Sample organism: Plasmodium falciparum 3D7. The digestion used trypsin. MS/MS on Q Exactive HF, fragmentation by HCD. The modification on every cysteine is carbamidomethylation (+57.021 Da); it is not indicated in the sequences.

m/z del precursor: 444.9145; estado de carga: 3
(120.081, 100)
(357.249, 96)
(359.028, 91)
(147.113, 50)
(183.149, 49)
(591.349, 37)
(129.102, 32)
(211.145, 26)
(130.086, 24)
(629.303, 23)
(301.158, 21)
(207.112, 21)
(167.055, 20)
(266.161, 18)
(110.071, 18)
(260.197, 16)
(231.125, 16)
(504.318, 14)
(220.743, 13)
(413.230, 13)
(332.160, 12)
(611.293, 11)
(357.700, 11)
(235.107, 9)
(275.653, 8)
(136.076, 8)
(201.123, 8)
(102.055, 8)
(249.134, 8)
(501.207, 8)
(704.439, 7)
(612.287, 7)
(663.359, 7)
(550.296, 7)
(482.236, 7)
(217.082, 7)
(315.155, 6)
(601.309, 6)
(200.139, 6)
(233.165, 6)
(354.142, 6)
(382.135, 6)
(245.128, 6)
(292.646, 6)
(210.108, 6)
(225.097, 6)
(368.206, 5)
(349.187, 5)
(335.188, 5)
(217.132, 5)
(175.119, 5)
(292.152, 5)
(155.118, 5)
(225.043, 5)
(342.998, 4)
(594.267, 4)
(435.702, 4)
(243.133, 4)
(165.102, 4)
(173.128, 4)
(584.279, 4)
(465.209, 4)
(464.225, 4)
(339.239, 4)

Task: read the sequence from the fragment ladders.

The neutral mass calculated from the precursor m/z 444.9145 and charge 3+ is 1331.722 Da.

y series | from C-terminus | start H2O + H+ (19.018):
y1 147.113: +128.095 = K
y2 260.197: +113.084 = L/I
y3 357.249: +97.052 = P
y4 504.318: +147.069 = F
y5 591.349: +87.031 = S
y6 704.439: +113.090 = L/I
The whole peptide (MH+) lies 628.29 above the last y ion, matching residues left unassigned

The b ladder begins at 1.007 (a proton) and is read from the N-terminus:
b2 266.161: +265.154 = a gap that may be H + K (this step gives no order)
b4 482.236: +216.075 = a gap that may be D + T, or E + S (this step gives no order)
b5 629.303: +147.067 = F

Reading, N- to C-terminus: <265.154><216.075>FLSFPLK (unresolved stretches are given as masses). L stands for leucine or isoleucine, which have the same mass.

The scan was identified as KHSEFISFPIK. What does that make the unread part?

265.154: KH, 265.154 by calculation
216.075: SE, 216.075 by calculation
Peptide mass: 1331.724 Da (calculated).

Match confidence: high
Peak assignments: y1 (147.113) | y2 (260.197) | y3 (357.249) | y4 (504.318) | y5 (591.349) | y6 (704.439) | b2 (266.161) | b4 (482.236) | b5 (629.303) | b5^2 (315.155) | y1-H2O (129.102) | y1-NH3 (130.086) | y3-H2O (339.239) | b2-NH3 (249.134) | b4-H2O (464.225) | b4-NH3 (465.209) | b5-H2O (611.293) | a5 (601.309) | int IS-CO (173.128) | int PI-CO (183.149) | int IS (201.123) | int SF-CO (207.112) | int PI (211.145) | int SE (217.082) | int FP-CO (217.132) | int HS (225.097) | int SF (235.107) | int FP (245.128) | int SFP (332.160) | int HSE (354.142) | int HSEF (501.207) | immonium E (102.055) | immonium H (110.071) | immonium F (120.081)